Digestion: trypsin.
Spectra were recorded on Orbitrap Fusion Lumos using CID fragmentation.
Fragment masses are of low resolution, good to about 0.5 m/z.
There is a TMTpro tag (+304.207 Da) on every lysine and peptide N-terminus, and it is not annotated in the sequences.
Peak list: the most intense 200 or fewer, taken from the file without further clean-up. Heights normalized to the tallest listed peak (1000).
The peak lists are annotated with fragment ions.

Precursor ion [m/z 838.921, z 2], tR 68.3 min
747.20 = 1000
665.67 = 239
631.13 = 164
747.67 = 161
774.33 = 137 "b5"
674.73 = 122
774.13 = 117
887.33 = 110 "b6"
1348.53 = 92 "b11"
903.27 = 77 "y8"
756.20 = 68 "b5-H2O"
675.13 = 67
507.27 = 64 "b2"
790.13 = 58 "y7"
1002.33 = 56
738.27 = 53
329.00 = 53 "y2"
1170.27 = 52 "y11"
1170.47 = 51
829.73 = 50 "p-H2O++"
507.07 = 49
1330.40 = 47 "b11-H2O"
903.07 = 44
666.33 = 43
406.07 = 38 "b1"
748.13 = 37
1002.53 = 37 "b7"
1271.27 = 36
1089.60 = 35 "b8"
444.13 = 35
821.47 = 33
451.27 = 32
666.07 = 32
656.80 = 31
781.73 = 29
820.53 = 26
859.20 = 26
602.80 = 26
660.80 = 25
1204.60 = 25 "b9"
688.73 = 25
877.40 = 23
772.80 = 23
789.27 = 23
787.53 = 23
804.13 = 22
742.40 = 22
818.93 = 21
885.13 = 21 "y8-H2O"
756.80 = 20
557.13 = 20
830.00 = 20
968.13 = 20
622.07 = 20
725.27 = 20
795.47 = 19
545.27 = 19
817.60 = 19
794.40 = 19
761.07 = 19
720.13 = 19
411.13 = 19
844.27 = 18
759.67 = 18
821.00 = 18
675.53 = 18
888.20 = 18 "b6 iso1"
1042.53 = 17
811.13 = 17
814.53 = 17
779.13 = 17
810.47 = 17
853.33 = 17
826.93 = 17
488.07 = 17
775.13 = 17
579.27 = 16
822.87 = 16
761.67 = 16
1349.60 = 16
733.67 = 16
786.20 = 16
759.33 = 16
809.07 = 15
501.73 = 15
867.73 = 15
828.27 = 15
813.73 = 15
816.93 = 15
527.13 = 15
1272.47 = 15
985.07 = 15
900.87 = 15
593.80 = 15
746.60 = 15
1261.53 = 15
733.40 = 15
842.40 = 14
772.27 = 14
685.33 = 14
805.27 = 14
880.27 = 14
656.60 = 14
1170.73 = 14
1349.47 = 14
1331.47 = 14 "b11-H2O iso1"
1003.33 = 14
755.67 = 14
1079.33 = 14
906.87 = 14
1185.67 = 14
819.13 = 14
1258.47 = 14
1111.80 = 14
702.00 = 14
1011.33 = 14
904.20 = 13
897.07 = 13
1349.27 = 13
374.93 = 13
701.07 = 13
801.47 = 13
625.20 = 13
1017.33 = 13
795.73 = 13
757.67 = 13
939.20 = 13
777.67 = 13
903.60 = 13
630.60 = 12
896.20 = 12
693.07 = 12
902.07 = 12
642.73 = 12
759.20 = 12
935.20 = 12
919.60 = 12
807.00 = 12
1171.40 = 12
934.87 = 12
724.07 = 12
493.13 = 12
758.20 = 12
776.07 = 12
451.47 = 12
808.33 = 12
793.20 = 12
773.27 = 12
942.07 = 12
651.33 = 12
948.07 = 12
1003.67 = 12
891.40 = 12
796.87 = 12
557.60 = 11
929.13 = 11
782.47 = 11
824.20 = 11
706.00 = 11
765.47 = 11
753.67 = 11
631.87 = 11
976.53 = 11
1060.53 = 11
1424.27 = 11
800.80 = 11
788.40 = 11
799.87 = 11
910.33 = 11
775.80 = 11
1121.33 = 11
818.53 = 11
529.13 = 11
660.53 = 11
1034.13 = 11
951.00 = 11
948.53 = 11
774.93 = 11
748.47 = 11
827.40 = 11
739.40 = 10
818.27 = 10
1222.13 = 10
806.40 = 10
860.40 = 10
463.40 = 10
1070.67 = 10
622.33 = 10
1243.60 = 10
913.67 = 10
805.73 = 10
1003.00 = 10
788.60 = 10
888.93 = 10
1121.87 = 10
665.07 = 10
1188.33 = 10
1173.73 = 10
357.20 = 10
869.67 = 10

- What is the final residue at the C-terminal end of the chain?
  That is phenylalanine (F).

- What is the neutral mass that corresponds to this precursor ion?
  Take the m/z, subtract 1.00728, multiply what remains by 2, and you get 1675.827 Da.

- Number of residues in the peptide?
  Its length is 13 residues.

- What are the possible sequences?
  TTPAVLDSDGSYF, almost certain, 99%